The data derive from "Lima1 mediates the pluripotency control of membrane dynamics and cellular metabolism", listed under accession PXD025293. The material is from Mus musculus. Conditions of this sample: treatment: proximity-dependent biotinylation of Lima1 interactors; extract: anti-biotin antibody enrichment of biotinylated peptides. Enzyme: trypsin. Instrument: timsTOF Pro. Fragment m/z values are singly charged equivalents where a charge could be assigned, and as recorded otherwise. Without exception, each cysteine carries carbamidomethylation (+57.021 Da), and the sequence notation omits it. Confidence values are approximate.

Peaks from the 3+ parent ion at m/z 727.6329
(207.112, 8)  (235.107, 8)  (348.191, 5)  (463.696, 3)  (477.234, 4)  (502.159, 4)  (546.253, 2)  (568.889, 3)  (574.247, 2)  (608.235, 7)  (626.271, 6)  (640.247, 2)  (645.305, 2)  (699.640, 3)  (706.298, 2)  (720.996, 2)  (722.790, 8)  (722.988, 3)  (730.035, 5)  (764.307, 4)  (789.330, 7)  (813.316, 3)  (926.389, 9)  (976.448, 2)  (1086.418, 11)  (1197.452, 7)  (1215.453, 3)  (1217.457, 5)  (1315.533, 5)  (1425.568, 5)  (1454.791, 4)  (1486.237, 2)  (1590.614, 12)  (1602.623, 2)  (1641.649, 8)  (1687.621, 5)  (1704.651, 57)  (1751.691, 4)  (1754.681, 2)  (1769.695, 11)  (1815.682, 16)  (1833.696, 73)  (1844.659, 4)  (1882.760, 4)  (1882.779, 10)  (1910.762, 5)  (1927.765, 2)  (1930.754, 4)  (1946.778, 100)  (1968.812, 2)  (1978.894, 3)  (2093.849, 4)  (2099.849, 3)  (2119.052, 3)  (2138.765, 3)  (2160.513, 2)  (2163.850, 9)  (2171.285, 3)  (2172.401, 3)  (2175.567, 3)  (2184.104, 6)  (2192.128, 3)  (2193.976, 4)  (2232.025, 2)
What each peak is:
* 207.112 = a2
* 235.107 = b2
* 348.191 = b3
* 463.696 = y6^2+
* 477.234 = b4
* 574.247 = b5-17
* 608.235 = y8^2+
* 626.271 = y4
* 706.298 = parent-64^3+
* 789.330 = y5
* 926.389 = y6
* 1086.418 = y7
* 1197.452 = y8-18
* 1215.453 = y8
* 1425.568 = y10-18
* 1590.614 = y11
* 1687.621 = y12-17
* 1704.651 = y12
* 1769.695 = y13-64
* 1815.682 = y13-18
* 1833.696 = y13
* 1882.779 = y14-64
* 1946.778 = y14
* 2093.849 = y15
Likeliest peptide: SFLENM(+15.99)EVECHYQCYR (very high, 99%)
Mods: oxidation on M6; Molecular formula: C92H133N25O31S3; Calculated monoisotopic mass: 2179.8761 Da; Explained intensity: 72%; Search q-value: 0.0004; Protein: Cytochrome c oxidase assembly factor 7 (Coa7, Q921H9); Location: 15-30; Neutral mass: 2179.877 Da; Residues the ladder does not order: M6-V8, Q13-R16